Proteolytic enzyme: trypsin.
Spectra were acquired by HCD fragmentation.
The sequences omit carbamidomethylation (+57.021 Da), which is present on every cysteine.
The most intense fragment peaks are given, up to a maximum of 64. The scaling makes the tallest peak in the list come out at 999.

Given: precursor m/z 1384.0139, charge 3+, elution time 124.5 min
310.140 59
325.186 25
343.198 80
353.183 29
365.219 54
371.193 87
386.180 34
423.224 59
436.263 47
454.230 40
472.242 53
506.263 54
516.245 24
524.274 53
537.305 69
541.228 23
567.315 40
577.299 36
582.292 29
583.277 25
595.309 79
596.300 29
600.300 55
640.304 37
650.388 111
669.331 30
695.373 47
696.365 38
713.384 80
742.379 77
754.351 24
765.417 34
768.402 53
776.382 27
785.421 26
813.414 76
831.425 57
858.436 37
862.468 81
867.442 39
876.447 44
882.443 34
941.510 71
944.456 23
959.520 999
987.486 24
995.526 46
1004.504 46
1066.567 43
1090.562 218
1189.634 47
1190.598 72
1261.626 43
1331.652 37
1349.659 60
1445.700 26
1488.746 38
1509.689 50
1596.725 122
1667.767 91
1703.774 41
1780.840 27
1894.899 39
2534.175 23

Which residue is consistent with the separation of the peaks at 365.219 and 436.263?
Gap: 71.044 | Match: alanine (A) | Residue mass: 71.037

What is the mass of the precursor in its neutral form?
4149.020 Da, from (m/z − 1.00728) × 3.

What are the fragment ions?
365.22 y3 | 436.26 y4 | 537.31 y5 | 650.39 y6 | 765.42 y7 | 862.47 y8 | 959.52 y9 | 1090.56 y10 | 1189.63 y11 | 595.31 y11 2+ | 1349.66 y12 | 1509.69 y13 | 1596.73 y14 | 1667.77 y15 | 1780.84 y16 | 1894.90 y17 | 2534.18 y23 | 1331.65 y24 2+ | 343.20 b3 | 472.24 b4 | 600.30 b5 | 713.38 b6 | 876.45 b7 | 1004.50 b8 | 1190.60 b9 | 1261.63 b10 | 1488.75 b12 | 423.22 y8-NH3 2+ | 941.51 y9-H2O | 325.19 b3-H2O | 454.23 b4-H2O | 582.29 b5-H2O | 583.28 b5-NH3 | 695.37 b6-H2O | 696.37 b6-NH3 | 858.44 b7-H2O | 987.49 b8-NH3 | 310.14 internal PPD | 353.18 internal QLE-H2O | 371.19 internal QLE | 386.18 internal QWA | 524.27 internal PPDLT | 640.30 internal PNSNQV

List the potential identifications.
TQLEQLYQWAQVKPNSNQVNLASCCVMPPDLTAFAK
Posterior probability: 99%
Runners-up: none found

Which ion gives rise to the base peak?
m/z 959.520 is labelled y9, which refers to the last 9 residues (PPDLTAFAK), charge 1+.